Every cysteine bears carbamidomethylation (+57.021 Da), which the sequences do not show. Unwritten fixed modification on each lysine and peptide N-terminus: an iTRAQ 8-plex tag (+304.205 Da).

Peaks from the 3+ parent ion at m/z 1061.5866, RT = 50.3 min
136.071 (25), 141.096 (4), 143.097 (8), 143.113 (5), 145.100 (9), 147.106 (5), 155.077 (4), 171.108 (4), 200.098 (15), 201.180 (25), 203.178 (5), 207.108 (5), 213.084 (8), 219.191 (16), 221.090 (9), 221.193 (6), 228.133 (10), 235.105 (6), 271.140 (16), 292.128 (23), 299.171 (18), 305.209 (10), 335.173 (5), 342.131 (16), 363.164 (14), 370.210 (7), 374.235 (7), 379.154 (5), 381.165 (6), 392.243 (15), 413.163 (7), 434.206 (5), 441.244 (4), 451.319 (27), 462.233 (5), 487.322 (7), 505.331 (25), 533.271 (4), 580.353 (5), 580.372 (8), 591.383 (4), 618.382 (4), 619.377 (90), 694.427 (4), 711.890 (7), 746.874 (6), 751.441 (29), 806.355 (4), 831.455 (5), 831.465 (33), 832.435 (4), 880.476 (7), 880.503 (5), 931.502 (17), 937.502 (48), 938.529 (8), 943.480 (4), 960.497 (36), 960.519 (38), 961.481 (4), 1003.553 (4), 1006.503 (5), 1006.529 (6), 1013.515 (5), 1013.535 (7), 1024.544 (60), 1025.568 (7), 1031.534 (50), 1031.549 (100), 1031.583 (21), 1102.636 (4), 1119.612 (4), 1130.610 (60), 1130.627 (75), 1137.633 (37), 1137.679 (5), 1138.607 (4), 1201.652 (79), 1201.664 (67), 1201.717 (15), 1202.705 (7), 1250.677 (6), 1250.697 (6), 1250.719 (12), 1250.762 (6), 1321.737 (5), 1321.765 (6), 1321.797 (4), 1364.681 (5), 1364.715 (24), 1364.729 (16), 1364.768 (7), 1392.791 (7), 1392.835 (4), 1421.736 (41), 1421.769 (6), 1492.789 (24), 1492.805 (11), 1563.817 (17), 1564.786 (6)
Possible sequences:
1) SINPDEAVAYGAAVQAAILSGEGNEK (confidence 0.60)
2) SINPDEAVAYGAAVQAAILSGEGDQK (confidence 0.40)
Different peptides fit this precursor.
Observed mass: 3181.738 Da
Peak labels (first sequence):
| m/z | ion |
|---|---|
| 619.38 | b3 |
| 1201.65 | b9 |
| 1130.61 | b8 |
| 1024.54 | y7 |
| 1031.53 | b7 |
| 937.50 | y6 |
| 1421.74 | b11 |
| 1137.63 | y8 |
| 960.50 | b6 |
| 751.44 | y4 |
| 451.32 | y1 |
| 505.33 | b2 |
| 1492.79 | b12 |
| 1364.72 | b10 |
| 299.17 | int AVQ |
| 1563.82 | b13 |
| 342.13 | int PDE |
| 271.14 | int QAA |
| 392.24 | b1 |
| 370.21 | int AAVQ |
| 1392.79 | y11 |
| 880.48 | y5 |
| 487.32 | b2-H2O |
| 1250.70 | y9 |
| 1006.50 | y7-H2O |
| 831.46 | b5 |
| 580.35 | y2 |
| 1321.74 | y10 |
| 1013.52 | b7-H2O |
| 1119.61 | y8-H2O |
| 591.38 | a3 |
| 943.48 | b6-NH3 |

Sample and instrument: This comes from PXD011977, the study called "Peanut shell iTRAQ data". The sample comes from Arachis hypogaea. The sample: run type: fraction series; material: shell; extract: high-pH reversed-phase peptide fraction; itraq channels: mixed treatment conditions. Proteolytic enzyme: trypsin. Recorded on TripleTOF 5600.